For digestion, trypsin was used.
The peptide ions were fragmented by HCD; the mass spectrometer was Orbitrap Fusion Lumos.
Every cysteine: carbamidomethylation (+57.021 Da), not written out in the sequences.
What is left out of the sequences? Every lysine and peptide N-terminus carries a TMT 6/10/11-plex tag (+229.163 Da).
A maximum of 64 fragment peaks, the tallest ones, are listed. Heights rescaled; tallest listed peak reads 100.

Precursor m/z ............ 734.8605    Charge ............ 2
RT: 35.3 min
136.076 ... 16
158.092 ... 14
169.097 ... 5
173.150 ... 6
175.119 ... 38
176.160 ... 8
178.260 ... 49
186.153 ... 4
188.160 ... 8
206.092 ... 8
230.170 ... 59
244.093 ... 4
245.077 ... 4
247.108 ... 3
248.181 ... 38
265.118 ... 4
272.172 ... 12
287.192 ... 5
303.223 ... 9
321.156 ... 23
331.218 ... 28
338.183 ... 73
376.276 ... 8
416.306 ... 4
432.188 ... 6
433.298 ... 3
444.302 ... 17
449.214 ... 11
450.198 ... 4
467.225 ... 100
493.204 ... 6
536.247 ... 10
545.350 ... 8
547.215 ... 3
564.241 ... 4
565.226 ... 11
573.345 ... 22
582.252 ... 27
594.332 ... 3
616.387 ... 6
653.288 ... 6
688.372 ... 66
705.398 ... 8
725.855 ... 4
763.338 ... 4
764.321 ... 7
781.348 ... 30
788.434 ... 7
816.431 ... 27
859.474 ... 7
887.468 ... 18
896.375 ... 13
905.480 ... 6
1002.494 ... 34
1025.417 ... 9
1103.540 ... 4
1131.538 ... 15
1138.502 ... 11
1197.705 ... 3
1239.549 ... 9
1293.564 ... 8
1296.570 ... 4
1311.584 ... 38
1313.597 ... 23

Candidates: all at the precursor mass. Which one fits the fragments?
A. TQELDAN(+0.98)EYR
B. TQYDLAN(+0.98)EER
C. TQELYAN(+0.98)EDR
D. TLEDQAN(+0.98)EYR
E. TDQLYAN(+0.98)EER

TLEDQAN(+0.98)EYR, listed as D.

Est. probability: 0.99
Annotation:
467.225  y_3
338.183  y_2
688.372  b_4
230.170  tag ion
175.119  y_1
1002.494  b_7
781.348  y_6
331.218  b_1
582.252  y_4
816.431  b_5
321.156  y_2-NH3
573.345  b_3
887.468  b_6
444.302  b_2
136.076  immonium Y
1131.538  b_8
158.092  y_1-NH3
896.375  y_7
1138.502  y_9
449.214  y_3-H2O
565.226  y_4-NH3
1025.417  y_8
303.223  a_1
545.350  a_3
859.474  a_6
788.434  a_5
764.321  y_6-NH3
653.288  y_5
244.093  internal-DQ
763.338  y_6-H2O
450.198  y_3-NH3
725.855  precursor-H2O(2+)
564.241  y_4-H2O
245.077  internal-ED
416.306  a_2
1103.540  a_8